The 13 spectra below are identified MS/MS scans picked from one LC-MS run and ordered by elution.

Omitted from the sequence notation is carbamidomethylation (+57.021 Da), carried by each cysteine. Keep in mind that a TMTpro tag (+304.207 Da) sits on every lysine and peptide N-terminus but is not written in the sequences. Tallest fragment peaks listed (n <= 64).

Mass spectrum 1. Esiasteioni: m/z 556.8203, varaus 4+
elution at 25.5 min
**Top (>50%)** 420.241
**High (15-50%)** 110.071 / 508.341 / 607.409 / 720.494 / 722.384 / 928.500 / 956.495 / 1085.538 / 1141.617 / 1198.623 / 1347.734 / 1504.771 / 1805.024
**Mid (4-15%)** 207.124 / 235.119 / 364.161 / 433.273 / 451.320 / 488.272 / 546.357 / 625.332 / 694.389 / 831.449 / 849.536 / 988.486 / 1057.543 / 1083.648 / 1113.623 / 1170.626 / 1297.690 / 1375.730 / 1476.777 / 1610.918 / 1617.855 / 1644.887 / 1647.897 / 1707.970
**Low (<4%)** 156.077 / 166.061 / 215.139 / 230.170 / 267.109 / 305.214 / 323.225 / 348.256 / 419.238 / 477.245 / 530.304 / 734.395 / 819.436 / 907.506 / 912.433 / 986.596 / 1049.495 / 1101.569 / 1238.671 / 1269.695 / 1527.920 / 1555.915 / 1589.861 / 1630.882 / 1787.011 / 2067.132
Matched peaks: 451.320 is y1 +K, 508.341 is y2 +G, 607.409 is y3 +V, 720.494 is y4 +L, 849.536 is y5 +E, 986.596 is y6 +H, 1083.648 is y7 +P, 1610.918 is y11, 1707.970 is y12 +P, 1805.024 is y13 +P, 420.241 is b1 +D, 907.506 is b5, 1141.617 is b7 +PH, 1238.671 is b8 +P, 1375.730 is b9 +H, 1504.771 is b10 +E, 1617.855 is b11 +L, 1787.011 is y13-H2O, 1113.623 is a7, 1347.734 is a9, 1476.777 is a10, 1589.861 is a11, 207.124 is internal PH-CO, 235.119 is internal PH, 267.109 is internal HE, 364.161 is internal PHE, 477.245 is internal PHEL, 488.272 is internal PPHR, 625.332 is internal PHRPH, 722.384 is internal PPHRPH, 110.071 is immonium H, 305.214 is cleaved tag
Candidate sequences: {"DPPHRPHPHELVGK": "99%"}
Residues whose order the peaks leave open: H4-R5, P6-H7

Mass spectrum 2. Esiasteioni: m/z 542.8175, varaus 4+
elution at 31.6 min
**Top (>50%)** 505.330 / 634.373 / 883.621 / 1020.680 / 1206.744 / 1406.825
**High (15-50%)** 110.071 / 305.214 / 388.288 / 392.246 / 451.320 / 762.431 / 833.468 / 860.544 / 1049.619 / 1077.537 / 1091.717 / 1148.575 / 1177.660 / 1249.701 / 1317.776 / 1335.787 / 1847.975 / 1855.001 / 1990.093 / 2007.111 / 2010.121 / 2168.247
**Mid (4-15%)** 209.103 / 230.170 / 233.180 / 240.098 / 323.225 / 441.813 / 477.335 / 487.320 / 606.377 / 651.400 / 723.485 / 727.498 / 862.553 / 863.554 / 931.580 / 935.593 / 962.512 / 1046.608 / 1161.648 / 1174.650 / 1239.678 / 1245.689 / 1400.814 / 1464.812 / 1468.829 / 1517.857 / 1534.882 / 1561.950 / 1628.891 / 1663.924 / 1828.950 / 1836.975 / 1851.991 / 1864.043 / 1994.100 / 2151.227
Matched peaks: 451.320 is y1 +K, 883.621 is y2 +K, 1020.680 is y3 +H, 1091.717 is y4 +A, 1206.744 is y5 +D, 1335.787 is y6 +E, 1406.825 is y7 +A, 1534.882 is y8 +Q, 1663.924 is y9 +E, 392.246 is b1 +S, 505.330 is b2 +I, 634.373 is b3 +E, 762.431 is b4 +Q, 833.468 is b5 +A, 962.512 is b6 +E, 1077.537 is b7 +D, 1148.575 is b8 +A, 1317.776 is y6-H2O, 1517.857 is y8-NH3, 487.320 is b2-H2O, 477.335 is a2, 606.377 is a3, 2168.247 is p, 209.103 is internal AH, 110.071 is immonium H, 305.214 is cleaved tag
Candidate sequences: {"SIEQAEDAHKK": "99%"}
Residues whose order the peaks leave open: none

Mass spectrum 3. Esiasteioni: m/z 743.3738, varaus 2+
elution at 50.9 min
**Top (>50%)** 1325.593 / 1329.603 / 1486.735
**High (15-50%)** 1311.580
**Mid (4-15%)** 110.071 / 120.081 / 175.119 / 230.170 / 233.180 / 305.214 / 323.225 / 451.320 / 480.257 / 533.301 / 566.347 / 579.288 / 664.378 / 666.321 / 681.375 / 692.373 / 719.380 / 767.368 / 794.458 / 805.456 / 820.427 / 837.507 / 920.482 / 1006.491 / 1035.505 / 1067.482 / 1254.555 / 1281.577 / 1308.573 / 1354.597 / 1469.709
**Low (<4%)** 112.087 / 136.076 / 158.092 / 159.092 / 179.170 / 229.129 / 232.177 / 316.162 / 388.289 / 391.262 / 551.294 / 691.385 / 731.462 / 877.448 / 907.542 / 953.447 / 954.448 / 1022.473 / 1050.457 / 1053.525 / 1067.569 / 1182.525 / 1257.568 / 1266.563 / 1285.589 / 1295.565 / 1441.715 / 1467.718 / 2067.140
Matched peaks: 175.119 is y1 +R, 480.257 is y4 +FSA, 666.321 is y6 +GE, 767.368 is y7 +T, 953.447 is y8 +W, 1067.482 is y9 +N, 533.301 is b2 +NN, 719.380 is b3 +W, 820.427 is b4 +T, 877.448 is b5 +G, 1006.491 is b6 +E, 158.092 is y1-NH3, 229.129 is y2-NH3, 316.162 is y3-NH3, 1050.457 is y9-NH3, 391.262 is a1, 691.385 is a3, 112.087 is immonium R-NH3, 120.081 is immonium F, 159.092 is immonium W, 305.214 is cleaved tag
Candidate sequences: {"NNWTGEFSAR": "99%"}
Residues whose order the peaks leave open: F7-A9

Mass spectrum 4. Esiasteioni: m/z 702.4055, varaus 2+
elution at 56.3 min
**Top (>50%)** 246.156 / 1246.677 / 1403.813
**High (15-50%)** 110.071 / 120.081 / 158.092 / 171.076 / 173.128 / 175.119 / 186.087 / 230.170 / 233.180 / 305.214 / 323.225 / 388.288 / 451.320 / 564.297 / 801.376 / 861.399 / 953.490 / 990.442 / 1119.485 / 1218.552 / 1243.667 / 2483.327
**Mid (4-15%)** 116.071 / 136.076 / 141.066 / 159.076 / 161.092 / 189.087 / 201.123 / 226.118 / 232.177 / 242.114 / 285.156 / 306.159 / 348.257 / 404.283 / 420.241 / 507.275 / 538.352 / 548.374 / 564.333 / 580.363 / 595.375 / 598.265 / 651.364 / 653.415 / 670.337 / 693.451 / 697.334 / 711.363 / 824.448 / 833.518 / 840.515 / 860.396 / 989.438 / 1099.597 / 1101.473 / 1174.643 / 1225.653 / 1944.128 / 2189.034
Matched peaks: 451.320 is y1 +K, 580.363 is y2 +E, 693.451 is y3 +L, 840.515 is y4 +F, 564.297 is b3 +GSD, 711.363 is b4 +F, 824.448 is b5 +L, 953.490 is b6 +E, 120.081 is immonium F, 305.214 is cleaved tag
Candidate sequences: {"GSDFLEK": "90%"}
Residues whose order the peaks leave open: G1-D3

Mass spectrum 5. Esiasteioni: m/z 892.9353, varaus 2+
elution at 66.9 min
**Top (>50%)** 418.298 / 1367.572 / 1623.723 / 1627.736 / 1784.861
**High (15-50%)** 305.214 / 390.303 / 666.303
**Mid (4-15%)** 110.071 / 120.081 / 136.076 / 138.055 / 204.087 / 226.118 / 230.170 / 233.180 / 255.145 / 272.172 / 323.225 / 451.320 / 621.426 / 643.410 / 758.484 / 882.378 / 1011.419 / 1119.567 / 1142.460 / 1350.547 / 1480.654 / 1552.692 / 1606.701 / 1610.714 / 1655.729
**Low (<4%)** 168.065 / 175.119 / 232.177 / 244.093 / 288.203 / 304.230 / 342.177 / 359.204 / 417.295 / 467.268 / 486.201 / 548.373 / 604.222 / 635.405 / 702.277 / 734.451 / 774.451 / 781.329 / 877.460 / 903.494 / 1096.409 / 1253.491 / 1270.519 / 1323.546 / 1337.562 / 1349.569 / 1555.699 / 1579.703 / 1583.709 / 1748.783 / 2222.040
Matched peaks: 175.119 is y1 +R, 272.172 is y2 +P, 359.204 is y3 +S, 666.303 is y5 +CF, 781.329 is y6 +D, 882.378 is y7 +T, 1011.419 is y8 +E, 1142.460 is y9 +M, 1270.519 is y10 +Q, 1367.572 is y11 +P, 418.298 is b1 +L, 643.410 is b3 +PQ, 774.451 is b4 +M, 903.494 is b5 +E, 1119.567 is b7 +TD, 255.145 is y2-NH3, 342.177 is y3-NH3, 1253.491 is y10-NH3, 1349.569 is y11-H2O, 1350.547 is y11-NH3, 390.303 is a1, 1784.861 is p, 226.118 is internal PQ, 486.201 is internal PQME, 702.277 is internal PQMETD, 120.081 is immonium F, 305.214 is cleaved tag
Candidate sequences: {"LPQMETDCFSPR": "99%"}
Residues whose order the peaks leave open: C8-F9

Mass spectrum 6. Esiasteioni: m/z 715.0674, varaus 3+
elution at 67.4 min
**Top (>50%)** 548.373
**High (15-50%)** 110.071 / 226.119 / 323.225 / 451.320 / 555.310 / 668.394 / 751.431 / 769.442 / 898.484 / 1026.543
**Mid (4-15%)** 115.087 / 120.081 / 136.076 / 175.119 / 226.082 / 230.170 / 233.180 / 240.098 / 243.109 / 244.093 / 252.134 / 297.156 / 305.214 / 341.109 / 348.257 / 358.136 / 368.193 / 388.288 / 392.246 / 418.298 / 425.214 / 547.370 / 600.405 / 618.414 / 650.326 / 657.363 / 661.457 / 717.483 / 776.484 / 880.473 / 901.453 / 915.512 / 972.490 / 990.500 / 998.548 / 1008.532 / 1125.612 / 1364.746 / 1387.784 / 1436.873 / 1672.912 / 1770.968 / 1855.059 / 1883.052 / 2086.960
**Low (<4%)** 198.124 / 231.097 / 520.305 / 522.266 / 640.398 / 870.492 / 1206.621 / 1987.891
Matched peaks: 451.320 is y1 +K, 548.373 is y2 +P, 661.457 is y3 +L, 776.484 is y4 +D, 392.246 is b1 +S, 555.310 is b2 +Y, 668.394 is b3 +L, 769.442 is b4 +T, 898.484 is b5 +E, 1026.543 is b6 +Q, 1125.612 is b7 +V, 751.431 is b4-H2O, 880.473 is b5-H2O, 1008.532 is b6-H2O, 640.398 is a3, 870.492 is a5, 998.548 is a6, 231.097 is internal TE, 243.109 is internal NQ, 244.093 is internal QD, 358.136 is internal NQD, 136.076 is immonium Y, 305.214 is cleaved tag
Candidate sequences: {"SYLTEQVNQDLPK": "99%"}
Residues whose order the peaks leave open: N8-Q9

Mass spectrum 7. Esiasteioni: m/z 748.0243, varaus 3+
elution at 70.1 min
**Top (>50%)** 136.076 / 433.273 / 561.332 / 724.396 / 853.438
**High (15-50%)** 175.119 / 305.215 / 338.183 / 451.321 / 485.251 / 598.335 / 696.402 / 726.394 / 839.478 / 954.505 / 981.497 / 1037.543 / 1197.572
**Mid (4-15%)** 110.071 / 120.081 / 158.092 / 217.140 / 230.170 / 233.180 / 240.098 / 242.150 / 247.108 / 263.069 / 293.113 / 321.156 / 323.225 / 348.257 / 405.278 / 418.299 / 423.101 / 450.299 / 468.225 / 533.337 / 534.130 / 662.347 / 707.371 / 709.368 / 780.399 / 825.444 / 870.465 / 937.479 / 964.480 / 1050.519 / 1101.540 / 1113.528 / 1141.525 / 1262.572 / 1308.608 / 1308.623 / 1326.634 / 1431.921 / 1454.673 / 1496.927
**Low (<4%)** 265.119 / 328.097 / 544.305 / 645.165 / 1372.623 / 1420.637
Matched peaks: 175.119 is y1 +R, 338.183 is y2 +Y, 485.251 is y3 +F, 598.335 is y4 +L, 726.394 is y5 +Q, 839.478 is y6 +L, 954.505 is y7 +D, 1101.540 is y8 +M[Oxidation], 433.273 is b1 +Q, 561.332 is b2 +Q, 724.396 is b3 +Y, 853.438 is b4 +E, 981.497 is b5 +Q, 1141.525 is b6 +C, 158.092 is y1-NH3, 321.156 is y2-NH3, 468.225 is y3-NH3, 709.368 is y5-NH3, 937.479 is y7-NH3, 1037.543 is y8-CH4SO, 1197.572 is y9-CH4SO, 1454.673 is y11-CH4SO, 544.305 is b2-NH3, 707.371 is b3-NH3, 405.278 is a1, 533.337 is a2, 696.402 is a3, 825.444 is a4, 1113.528 is a6, 242.150 is internal LQ, 263.069 is internal M[Oxidation]D, 265.119 is internal YE-CO, 293.113 is internal YE, 423.101 is internal CM[Oxidation]D, 120.081 is immonium F, 136.076 is immonium Y, 305.215 is cleaved tag
Candidate sequences: {"QQYEQCM[Oxidation]DLQLFYR": "99%"}
Residues whose order the peaks leave open: none

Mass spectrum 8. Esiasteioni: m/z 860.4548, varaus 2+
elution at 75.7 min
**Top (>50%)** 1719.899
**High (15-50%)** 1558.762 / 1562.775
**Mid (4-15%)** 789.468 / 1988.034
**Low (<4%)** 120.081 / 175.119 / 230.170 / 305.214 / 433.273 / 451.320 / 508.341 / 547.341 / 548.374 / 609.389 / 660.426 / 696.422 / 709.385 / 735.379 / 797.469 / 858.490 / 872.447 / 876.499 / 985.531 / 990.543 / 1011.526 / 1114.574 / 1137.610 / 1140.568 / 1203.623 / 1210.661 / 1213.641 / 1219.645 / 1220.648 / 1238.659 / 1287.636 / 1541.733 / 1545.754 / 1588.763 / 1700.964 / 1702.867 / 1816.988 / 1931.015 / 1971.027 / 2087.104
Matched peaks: 175.119 is y1 +R, 735.379 is y6, 1011.526 is y8 +YI, 1140.568 is y9 +E, 1287.636 is y10 +F, 433.273 is b1 +Q, 709.385 is b3 +FE, 872.447 is b4 +Y, 985.531 is b5 +I, 1114.574 is b6 +E, 1213.641 is b7 +V, 1719.899 is p, 120.081 is immonium F, 305.214 is cleaved tag
Candidate sequences: {"QFEYIEVGQFR": "90%"}
Residues whose order the peaks leave open: G8-F10

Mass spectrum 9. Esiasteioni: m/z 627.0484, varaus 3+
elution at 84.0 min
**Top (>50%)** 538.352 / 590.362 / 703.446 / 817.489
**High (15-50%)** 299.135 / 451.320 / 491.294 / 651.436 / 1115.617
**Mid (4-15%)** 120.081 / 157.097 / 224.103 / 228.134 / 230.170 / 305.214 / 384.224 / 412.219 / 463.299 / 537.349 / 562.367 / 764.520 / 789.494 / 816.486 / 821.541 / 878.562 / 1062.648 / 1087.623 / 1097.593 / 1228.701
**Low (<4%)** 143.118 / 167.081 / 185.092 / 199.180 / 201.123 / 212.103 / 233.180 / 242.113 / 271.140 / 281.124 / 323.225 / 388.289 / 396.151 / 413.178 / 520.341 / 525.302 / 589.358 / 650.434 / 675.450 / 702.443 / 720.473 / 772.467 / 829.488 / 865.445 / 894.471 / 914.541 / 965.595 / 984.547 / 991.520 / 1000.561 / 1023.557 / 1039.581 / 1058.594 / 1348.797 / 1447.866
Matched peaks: 451.320 is y1 +K, 538.352 is y2 +S, 651.436 is y3 +I, 764.520 is y4 +L, 821.541 is y5 +G, 878.562 is y6 +G, 965.595 is y7 +S, 1062.648 is y8 +P, 491.294 is b1 +W, 590.362 is b2 +V, 703.446 is b3 +I, 817.489 is b4 +N, 914.541 is b5 +P, 1058.594 is b7 +SG, 1115.617 is b8 +G, 1228.701 is b9 +L, 520.341 is y2-H2O, 984.547 is b6-NH3, 463.299 is a1, 562.367 is a2, 675.450 is a3, 789.494 is a4, 1087.623 is a8, 157.097 is internal PS-CO, 167.081 is internal PS-H2O, 185.092 is internal PS, 201.123 is internal IS, 212.103 is internal NP, 224.103 is internal PSG-H2O, 228.134 is internal IN, 242.113 is internal PSG, 281.124 is internal NPS-H2O, 299.135 is internal NPS, 412.219 is internal INPS, 525.302 is internal PSGGLI, 305.214 is cleaved tag
Candidate sequences: {"WVINPSGGLISK": "99%"}
Residues whose order the peaks leave open: none

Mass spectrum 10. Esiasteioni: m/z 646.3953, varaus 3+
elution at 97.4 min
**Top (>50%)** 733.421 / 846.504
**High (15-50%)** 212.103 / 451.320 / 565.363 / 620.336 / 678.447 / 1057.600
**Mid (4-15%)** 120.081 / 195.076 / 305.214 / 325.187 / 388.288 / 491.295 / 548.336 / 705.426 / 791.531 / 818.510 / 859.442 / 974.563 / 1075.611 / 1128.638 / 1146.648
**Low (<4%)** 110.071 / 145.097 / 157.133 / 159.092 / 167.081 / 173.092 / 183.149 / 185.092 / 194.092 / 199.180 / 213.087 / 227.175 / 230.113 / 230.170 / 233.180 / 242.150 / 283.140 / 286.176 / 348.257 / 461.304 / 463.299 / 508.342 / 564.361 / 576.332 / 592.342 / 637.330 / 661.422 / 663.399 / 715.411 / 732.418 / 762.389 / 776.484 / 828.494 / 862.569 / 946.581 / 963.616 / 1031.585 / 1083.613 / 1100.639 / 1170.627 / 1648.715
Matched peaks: 451.320 is y1 +K, 565.363 is y2 +N, 678.447 is y3 +L, 791.531 is y4 +L, 862.569 is y5 +A, 963.616 is y6 +T, 491.295 is b1 +W, 620.336 is b2 +E, 733.421 is b3 +L, 846.504 is b4 +I, 974.563 is b5 +Q, 1075.611 is b6 +T, 1146.648 is b7 +A, 548.336 is y2-NH3, 661.422 is y3-NH3, 946.581 is y6-NH3, 715.411 is b3-H2O, 828.494 is b4-H2O, 1057.600 is b6-H2O, 1128.638 is b7-H2O, 463.299 is a1, 592.342 is a2, 705.426 is a3, 818.510 is a4, 145.097 is internal TA-CO, 173.092 is internal TA, 199.180 is internal LI-CO, 212.103 is internal QT-H2O, 227.175 is internal LI, 230.113 is internal QT, 242.150 is internal IQ, 286.176 is internal TAL, 159.092 is immonium W, 305.214 is cleaved tag
Candidate sequences: {"WELIQTALLNK": "99%"}
Residues whose order the peaks leave open: none

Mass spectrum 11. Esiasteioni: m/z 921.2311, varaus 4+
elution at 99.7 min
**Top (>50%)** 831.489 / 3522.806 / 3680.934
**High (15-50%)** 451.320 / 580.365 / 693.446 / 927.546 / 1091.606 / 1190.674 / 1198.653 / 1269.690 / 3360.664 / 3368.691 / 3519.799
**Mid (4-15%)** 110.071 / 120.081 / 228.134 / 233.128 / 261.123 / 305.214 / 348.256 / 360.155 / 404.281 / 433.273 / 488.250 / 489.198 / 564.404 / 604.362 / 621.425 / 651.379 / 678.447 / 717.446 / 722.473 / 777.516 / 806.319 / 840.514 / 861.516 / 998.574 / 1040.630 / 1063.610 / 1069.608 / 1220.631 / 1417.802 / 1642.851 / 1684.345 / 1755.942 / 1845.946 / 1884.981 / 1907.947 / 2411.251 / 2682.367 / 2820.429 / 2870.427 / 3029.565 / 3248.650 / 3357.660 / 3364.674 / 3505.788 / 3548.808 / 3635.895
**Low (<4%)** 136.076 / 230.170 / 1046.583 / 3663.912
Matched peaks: 451.320 is y1 +K, 580.365 is y2 +E, 693.446 is y3 +L, 840.514 is y4 +F, 927.546 is y5 +S, 1040.630 is y6 +L, 1845.946 is y13, 404.281 is b1 +V, 604.362 is b3 +AE, 717.446 is b4 +L, 831.489 is b5 +N, 1091.606 is b7 +PY, 1190.674 is b8 +V, 1417.802 is b10 +QV, 1063.610 is a7, 360.155 is internal PFD, 488.250 is internal LNPY, 489.198 is internal PFDE, 120.081 is immonium F, 136.076 is immonium Y, 305.214 is cleaved tag
Candidate sequences: {"VAELNPYVQVSSSSAPFDETTDLSFLEK": "99%"}
Residues whose order the peaks leave open: A2-E3, P6-Y7, Q9-V10, S11-A15, P16-D22

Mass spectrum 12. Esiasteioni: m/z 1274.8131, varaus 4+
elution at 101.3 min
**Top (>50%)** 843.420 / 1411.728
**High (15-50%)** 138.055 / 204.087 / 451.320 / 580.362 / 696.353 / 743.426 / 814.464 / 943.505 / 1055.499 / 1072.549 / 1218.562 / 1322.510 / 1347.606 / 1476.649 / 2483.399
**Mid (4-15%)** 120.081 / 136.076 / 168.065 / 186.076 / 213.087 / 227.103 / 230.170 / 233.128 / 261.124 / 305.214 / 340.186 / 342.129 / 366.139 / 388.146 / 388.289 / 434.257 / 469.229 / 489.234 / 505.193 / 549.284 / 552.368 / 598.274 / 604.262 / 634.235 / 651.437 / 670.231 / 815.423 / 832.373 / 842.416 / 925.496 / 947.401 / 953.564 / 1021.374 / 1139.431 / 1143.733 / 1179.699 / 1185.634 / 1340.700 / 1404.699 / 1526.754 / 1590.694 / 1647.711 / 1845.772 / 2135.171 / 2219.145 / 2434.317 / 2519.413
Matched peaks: 451.320 is y1 +K, 580.362 is y2 +E, 743.426 is y3 +Y, 814.464 is y4 +A, 943.505 is y5 +E, 1072.549 is y6 +E, 1185.634 is y7 +I, 1411.728 is y9 +PE, 1526.754 is y10 +D, 434.257 is b1 +E, 549.284 is b2 +D, 696.353 is b3 +F, 843.420 is b4 +F, 1055.499 is b6 +PD, 1218.562 is b7 +Y, 1347.606 is b8 +E, 1476.649 is b9 +E, 1590.694 is b10 +N, 1647.711 is b11 +G, 925.496 is y5-H2O, 1845.772 is b13-H2O, 815.423 is a4, 213.087 is internal PD, 227.103 is internal PE, 233.128 is internal PY-CO, 261.124 is internal PY, 340.186 is internal PEI, 342.129 is internal DPE, 388.146 is internal NGTD, 469.229 is internal PEIE, 489.234 is internal DPYL, 505.193 is internal PDYE, 598.274 is internal PEIEE, 604.262 is internal PYLDD, 634.235 is internal PDYEE, 120.081 is immonium F, 136.076 is immonium Y, 305.214 is cleaved tag
Candidate sequences: {"EDFFPDYEENGTDLSGAGDPYLDDIDDEMDPEIEEAYEK": "99%"}
Residues whose order the peaks leave open: P5-D6, T12-M29, P31-E32

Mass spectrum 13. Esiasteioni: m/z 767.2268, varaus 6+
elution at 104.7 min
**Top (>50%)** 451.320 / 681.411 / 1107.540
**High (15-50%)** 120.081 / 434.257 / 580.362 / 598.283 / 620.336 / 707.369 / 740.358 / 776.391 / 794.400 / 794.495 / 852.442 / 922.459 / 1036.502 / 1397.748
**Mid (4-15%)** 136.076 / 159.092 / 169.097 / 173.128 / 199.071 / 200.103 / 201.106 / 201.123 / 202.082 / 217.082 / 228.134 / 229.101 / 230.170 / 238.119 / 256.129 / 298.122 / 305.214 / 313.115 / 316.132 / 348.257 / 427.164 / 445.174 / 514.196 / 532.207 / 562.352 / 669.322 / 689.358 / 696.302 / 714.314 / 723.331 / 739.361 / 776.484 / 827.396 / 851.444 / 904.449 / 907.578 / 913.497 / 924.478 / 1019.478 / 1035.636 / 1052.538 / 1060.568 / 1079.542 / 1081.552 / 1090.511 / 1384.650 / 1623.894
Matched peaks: 451.320 is y1 +K, 580.362 is y2 +E, 681.411 is y3 +T, 794.495 is y4 +L, 907.578 is y5 +L, 1035.636 is y6 +Q, 434.257 is b1 +E, 620.336 is b2 +W, 707.369 is b3 +S, 794.400 is b4 +S, 922.459 is b5 +Q, 1036.502 is b6 +N, 1107.540 is b7 +A, 562.352 is y2-H2O, 776.484 is y4-H2O, 689.358 is b3-H2O, 776.391 is b4-H2O, 904.449 is b5-H2O, 1019.478 is b6-NH3, 1090.511 is b7-NH3, 1079.542 is a7, 169.097 is internal AP, 173.128 is internal SL-CO, 199.071 is internal SE-H2O, 200.103 is internal AQ, 201.106 is internal PM-CO, 201.123 is internal SL, 202.082 is internal NS, 217.082 is internal SE, 228.134 is internal LN, 229.101 is internal PM, 238.119 is internal PAS-H2O, 256.129 is internal PAS, 298.122 is internal PMS-H2O, 316.132 is internal PMS, 445.174 is internal PMSE, 532.207 is internal PMSES, 598.283 is internal PASLND, 159.092 is immonium W, 305.214 is cleaved tag
Candidate sequences: {"EWSSQNAPMSESLSIPASLNDAALAQMNSEVQLLTEK": "90%"}
Residues whose order the peaks leave open: P8-V31

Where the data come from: Sample: Rattus norvegicus. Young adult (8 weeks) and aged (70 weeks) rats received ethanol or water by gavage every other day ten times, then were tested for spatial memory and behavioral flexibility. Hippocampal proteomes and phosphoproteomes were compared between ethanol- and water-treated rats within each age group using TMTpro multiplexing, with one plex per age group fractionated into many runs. The sample: material: hippocampus; time: aged (70 weeks old at start); tmt mix: ethanol gavage and water gavage rats; fraction: 24. The digest was prepared with trypsin. What were the spectra measured on? Q Exactive HF.